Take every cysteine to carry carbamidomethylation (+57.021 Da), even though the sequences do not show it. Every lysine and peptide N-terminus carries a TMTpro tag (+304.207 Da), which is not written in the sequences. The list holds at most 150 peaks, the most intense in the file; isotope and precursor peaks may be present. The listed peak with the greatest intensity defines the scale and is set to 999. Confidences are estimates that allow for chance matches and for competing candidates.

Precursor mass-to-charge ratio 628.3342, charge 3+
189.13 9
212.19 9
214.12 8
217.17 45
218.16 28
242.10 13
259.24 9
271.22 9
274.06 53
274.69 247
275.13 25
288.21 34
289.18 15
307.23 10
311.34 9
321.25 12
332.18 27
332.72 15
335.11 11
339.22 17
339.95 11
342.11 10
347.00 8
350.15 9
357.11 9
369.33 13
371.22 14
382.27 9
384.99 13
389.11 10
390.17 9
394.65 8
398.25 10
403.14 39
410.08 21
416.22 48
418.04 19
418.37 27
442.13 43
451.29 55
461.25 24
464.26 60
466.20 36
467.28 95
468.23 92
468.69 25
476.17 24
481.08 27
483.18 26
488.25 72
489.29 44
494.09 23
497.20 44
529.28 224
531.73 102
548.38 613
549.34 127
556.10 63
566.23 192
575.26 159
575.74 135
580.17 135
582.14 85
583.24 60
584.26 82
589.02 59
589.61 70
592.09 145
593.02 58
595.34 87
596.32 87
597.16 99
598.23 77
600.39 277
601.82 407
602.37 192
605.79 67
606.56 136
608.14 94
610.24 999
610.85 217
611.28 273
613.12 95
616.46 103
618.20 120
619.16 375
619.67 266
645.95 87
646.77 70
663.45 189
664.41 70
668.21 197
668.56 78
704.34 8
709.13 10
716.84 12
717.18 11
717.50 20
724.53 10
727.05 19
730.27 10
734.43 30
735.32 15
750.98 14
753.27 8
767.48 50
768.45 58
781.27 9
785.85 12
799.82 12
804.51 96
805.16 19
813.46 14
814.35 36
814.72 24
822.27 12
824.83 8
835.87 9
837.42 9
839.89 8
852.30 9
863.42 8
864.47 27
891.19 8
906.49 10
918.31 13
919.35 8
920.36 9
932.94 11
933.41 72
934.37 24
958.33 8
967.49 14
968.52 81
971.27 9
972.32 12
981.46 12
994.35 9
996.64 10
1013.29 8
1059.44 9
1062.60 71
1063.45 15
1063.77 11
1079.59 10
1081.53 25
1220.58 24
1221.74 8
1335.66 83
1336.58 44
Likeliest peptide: IGDDVEESADPK - 99%
Elemental formula: C68[13C]14H133N15[15N]4O30
Calculated mass: 1881.9817 Da
Error: -0.5 ppm
Matched intensity: 30%
Backbone bonds with an ion: 7 of 11
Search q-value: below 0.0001
Protein match: Probable DNA 3'-5' helicase RecG (KY5_5747, A0A291QH50)
Position in protein: 845-856
Protein's organism: Streptomyces formicae
Precursor neutral mass: 1881.981 Da
Peak labels: 274.69: y2^2; 418.37: b1; 451.29: y1; 548.38: y2; 549.34: y2 13C; 566.23: b8-H2O^2; 575.26: b8^2; 601.82: b9-H2O^2; 610.85: b9^2; 663.45: y3; 664.41: y3 13C; 668.21: b10^2; 734.43: y4; 735.32: y4 13C; 804.51: b5; 1062.60: b7; 1063.45: b7 13C; 1220.58: b9; 1221.74: b9 13C; 1335.66: b10; 1336.58: b10 13C

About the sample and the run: The sample under study is from Streptomyces formicae. The sample: material: whole-cell biomass; medium: SFM agar; time: 5 days growth. Digestion: trypsin. Acquired on Orbitrap Eclipse with CID. Fragments were measured at unit resolution, so match them within 0.5 m/z.